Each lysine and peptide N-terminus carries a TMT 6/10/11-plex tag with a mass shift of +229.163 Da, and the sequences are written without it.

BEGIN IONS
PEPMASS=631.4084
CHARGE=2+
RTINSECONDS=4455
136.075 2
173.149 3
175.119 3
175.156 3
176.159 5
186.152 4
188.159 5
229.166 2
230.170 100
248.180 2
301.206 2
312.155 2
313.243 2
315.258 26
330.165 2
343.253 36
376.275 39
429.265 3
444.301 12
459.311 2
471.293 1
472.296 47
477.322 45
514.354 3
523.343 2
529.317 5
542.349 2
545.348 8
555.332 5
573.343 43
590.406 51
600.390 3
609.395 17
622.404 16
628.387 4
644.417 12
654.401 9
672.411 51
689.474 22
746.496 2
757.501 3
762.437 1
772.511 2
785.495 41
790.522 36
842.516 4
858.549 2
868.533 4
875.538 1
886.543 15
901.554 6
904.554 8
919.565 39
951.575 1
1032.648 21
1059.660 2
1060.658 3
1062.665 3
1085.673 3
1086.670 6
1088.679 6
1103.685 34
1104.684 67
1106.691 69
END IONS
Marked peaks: 376.275: y1 | 477.322: y2 | 590.406: y3 | 689.474: y4 | 790.522: y5 | 919.565: y6 | 343.253: b1 | 472.296: b2 | 573.343: b3 | 672.411: b4 | 785.495: b5 | 886.543: b6 | 459.311: y2-H2O | 772.511: y5-H2O | 901.554: y6-H2O | 555.332: b3-H2O | 654.401: b4-H2O | 868.533: b6-H2O | 315.258: a1 | 444.301: a2 | 545.348: a3 | 644.417: a4 | 757.501: a5 | 858.549: a6 | 622.404: precursor-H2O²⁺ | 312.155: internal-ETV-H2O | 330.165: internal-ETV | 230.170: cleaved tag
Suggested sequence: LETVLTK (99%)
Modifications: only the fixed ones
Molecular formula: C52[13C]8H106N10[15N]2O16
Theoretical neutral mass: 1260.8059 Da
Matched intensity: 69%
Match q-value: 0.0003
Precursor neutral mass: 1260.802 Da

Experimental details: Sample: Drosophila melanogaster. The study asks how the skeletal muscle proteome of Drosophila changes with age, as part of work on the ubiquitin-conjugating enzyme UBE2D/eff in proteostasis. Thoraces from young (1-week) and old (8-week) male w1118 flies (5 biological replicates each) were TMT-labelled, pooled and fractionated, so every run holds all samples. Recorded for this sample: run type: fraction series; strain: w1118; material: thorax (skeletal muscle), male; mixed conditions: age 1 week and 8 weeks; fraction: 4. Peptides were produced with trypsin as the protease. The measurements used Orbitrap Fusion as the mass spectrometer and HCD for fragmentation.